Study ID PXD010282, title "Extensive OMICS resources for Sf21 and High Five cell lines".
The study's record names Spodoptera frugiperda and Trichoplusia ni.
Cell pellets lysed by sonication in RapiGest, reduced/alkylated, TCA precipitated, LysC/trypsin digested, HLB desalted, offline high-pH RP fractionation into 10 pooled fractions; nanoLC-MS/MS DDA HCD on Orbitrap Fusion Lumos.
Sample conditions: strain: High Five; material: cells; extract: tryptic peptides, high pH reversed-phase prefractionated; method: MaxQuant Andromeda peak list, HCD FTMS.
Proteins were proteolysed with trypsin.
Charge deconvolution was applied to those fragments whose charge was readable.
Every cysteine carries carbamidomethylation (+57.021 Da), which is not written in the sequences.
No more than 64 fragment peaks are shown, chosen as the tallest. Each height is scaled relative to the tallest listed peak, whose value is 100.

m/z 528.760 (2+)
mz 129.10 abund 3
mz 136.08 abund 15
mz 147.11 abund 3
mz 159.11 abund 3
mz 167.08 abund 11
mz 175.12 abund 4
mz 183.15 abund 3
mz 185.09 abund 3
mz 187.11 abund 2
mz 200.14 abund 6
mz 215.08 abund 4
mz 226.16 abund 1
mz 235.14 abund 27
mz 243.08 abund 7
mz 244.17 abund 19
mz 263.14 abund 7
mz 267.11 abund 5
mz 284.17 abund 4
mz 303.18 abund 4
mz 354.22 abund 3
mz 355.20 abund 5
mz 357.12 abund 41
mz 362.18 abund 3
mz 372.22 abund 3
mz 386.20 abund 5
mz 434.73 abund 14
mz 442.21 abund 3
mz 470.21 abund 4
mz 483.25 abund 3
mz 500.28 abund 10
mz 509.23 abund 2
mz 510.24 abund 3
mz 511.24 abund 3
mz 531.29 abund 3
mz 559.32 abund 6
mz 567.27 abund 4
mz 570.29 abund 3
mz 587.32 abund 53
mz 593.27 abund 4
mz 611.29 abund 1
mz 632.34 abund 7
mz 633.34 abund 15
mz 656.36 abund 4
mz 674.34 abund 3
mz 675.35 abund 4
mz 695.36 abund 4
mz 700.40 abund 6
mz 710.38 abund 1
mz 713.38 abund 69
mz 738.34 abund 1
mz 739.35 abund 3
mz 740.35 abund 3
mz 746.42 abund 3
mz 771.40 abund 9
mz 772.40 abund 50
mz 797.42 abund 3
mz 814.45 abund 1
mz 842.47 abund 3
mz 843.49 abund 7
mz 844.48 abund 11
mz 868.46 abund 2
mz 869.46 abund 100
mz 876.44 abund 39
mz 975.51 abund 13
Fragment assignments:
147.11: y1 +K
244.17: y2 +P
372.22: y3 +Q
587.32: y5 +SQ
700.40: y6 +L
243.08: b2 +[Gln->pyro-Glu]-QM
357.12: b3 +N
470.21: b4 +L
129.10: y1-H2O
226.16: y2-H2O
354.22: y3-H2O
355.20: y3-NH3
483.25: y4-NH3
570.29: y5-NH3
797.42: y7-NH3
215.08: a2
442.21: a4
Best hit: [Gln->pyro-Glu]-QMNLSQQPK (0.99)
Modified residues: cyclisation to pyroglutamate on the N-terminus
Explained intensity: 25%
Backbone bonds with an ion: 6 of 8
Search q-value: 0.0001
Neutral mass: 1055.505 Da